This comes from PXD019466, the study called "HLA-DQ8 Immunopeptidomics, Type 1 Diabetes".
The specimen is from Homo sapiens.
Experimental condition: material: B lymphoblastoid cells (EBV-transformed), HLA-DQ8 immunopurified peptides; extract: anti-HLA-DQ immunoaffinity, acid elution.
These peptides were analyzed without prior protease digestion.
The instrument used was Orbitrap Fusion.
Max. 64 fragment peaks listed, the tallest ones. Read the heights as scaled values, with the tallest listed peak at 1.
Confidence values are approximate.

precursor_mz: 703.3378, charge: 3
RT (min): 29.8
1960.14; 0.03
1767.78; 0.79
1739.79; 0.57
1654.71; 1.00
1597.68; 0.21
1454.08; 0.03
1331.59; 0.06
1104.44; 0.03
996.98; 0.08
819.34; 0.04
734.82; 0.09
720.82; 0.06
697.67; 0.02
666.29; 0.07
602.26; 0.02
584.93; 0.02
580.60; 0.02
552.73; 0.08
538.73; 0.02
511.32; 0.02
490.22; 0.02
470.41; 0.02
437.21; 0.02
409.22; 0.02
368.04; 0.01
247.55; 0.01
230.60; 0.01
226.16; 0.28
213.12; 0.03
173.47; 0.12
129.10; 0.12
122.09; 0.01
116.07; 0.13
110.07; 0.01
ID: GEEQRYTCHVQHEGLPKP 90%
Mods: none
Formula: C90H138N28O29S
Bonds covered: 8 of 17
Observed mass: 2106.992 Da
Ions assigned: 116.07: y1, 511.32: y5, 1104.44: b9, 552.73: b9^2, 602.26: b10^2, 1331.59: b11, 666.29: b11^2, 734.82: b12^2, 1597.68: b13, 1654.71: b14, 1767.78: b15, 996.98: b17^2, 226.16: y2-H2O, 819.34: b14-NH3^2, 1739.79: a15, 697.67: prec-NH3^3, 437.21: internal HEGL, 110.07: imm. H